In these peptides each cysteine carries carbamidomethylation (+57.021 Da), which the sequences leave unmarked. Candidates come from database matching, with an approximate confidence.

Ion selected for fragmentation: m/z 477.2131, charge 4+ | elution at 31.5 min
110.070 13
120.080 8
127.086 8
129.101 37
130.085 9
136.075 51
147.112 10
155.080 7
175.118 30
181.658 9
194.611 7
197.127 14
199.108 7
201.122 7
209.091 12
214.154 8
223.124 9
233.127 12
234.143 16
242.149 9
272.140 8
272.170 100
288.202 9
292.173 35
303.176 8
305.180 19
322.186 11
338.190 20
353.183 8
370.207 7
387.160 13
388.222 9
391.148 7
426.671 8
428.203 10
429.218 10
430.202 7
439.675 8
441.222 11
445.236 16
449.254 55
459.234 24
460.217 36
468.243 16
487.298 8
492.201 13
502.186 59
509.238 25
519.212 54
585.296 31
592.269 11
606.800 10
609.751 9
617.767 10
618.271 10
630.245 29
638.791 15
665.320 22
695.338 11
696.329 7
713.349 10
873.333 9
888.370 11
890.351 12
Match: DRDDQPYKESYGM[Oxidation]ASK (high)
Mods: oxidation on M13; Monoisotopic mass: 1904.8211 Da; Precursor error: +1.2 ppm; Matched intensity: 33%; Bond coverage: 10 of 15; Protein's organism: Mycobacterium tuberculosis
Marked peaks:
129.101  y1-H2O
130.085  y1-NH3
136.075  Imm-Y
147.112  y1
234.143  y2
305.180  y3
387.160  b3
445.236  y5-CH4SO
492.201  y5-NH3
502.186  b4
509.238  y5
617.767  b10(2+)
618.271  b10(2+)+i
630.245  b5
638.791  y11(2+)
873.333  b7-NH3
888.370  y8
890.351  b7

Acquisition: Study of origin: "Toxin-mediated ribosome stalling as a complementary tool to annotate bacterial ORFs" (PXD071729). The specimen is from Mycobacterium tuberculosis H37Rv. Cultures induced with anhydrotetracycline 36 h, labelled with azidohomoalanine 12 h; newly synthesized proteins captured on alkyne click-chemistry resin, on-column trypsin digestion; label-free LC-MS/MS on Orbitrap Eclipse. The digest was prepared with trypsin. MS instrument: Orbitrap Eclipse.